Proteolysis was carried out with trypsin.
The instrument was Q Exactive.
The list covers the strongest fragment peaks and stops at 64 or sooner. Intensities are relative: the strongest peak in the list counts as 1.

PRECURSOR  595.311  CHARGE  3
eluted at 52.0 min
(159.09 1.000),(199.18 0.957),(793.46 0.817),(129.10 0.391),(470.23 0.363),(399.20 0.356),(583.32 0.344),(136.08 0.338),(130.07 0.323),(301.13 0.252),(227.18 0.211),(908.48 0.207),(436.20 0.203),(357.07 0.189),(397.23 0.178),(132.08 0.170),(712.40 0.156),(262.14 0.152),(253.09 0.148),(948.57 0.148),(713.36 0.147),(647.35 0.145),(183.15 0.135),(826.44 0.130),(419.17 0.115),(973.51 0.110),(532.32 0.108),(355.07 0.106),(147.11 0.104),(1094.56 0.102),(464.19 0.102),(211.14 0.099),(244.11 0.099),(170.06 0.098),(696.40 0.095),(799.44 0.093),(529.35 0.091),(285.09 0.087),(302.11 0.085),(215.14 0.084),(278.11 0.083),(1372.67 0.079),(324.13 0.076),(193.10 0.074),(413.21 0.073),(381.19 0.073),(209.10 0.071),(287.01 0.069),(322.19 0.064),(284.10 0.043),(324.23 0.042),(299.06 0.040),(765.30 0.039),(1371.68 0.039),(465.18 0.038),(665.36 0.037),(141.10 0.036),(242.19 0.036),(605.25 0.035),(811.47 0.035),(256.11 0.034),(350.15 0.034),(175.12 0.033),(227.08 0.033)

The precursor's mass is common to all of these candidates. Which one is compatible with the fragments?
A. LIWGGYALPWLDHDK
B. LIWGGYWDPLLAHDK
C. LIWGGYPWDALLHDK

B; LIWGGYWDPLLAHDK. b and y ions that find a matching peak: 6 for A, 12 for B and 8 for C.

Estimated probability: 99%
Explained peaks: 159.09 [W immonium], 199.18 [a2], 793.46 [y7], 129.10 [y1-H2O], 470.23 [y4], 399.20 [y3], 583.32 [y5], 136.08 [Y immonium], 301.13 [int. WGG], 227.18 [b2], 908.48 [y8], 397.23 [y7 2+], 262.14 [y2], 253.09 [int. HD], 647.35 [int. PLLAHD], 183.15 [int. PL-CO], 532.32 [int. PLLAH], 147.11 [y1], 1094.56 [y9], 464.19 [int. WGGY], 211.14 [int. PL], 244.11 [int. WG], 696.40 [y6], 302.11 [int. WD], 278.11 [int. GGY], 324.13 [int. AHD], 381.19 [y3-H2O], 209.10 [int. AH], 322.19 [int. LAH], 324.23 [int. PLL], 1371.68 [y12], 350.15 [int. YW]